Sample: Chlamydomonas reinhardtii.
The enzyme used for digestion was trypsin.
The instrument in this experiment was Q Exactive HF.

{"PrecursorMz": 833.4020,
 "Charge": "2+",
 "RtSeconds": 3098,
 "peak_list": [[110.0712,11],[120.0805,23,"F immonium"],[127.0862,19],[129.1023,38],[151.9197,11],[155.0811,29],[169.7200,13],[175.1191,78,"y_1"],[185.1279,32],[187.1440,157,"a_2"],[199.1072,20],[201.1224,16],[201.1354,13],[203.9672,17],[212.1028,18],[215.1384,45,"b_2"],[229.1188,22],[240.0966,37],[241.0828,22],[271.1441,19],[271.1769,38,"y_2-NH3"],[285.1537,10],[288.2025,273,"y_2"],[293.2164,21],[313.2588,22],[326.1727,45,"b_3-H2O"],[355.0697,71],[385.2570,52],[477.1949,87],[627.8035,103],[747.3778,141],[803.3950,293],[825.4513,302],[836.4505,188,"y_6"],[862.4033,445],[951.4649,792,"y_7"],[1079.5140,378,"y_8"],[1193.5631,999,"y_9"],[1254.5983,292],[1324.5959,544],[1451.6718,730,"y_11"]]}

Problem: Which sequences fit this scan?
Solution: {"TLEENQDFC[Carbamidomethyl]QLLR": 0.99}